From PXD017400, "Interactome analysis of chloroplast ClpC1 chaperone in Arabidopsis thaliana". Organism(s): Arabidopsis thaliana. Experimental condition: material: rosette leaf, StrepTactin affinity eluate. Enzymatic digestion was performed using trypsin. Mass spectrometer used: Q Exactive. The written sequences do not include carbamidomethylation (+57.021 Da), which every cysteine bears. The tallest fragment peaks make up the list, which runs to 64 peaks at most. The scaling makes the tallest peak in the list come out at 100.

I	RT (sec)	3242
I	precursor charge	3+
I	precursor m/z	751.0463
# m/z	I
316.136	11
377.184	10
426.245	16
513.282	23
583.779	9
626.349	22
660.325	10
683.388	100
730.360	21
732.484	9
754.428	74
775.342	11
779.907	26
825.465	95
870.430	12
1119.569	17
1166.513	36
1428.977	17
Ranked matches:
  DTSGVSEVIYDM[+15.9949]IAAGLSPGPR - 90%
Calculated mass: 2250.0838 Da | Precursor mass error: +14.8 ppm | Cleavages seen: 7 of 21 | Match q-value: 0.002
Marked peaks: 426.25 y_4, 513.28 y_5, 683.39 y_7, 730.36 y_14-NH3++, 754.43 y_8, 775.34 b_8, 779.91 y_15-NH3++, 825.47 y_9, 870.43 b_9-H2O, 1166.51 b_11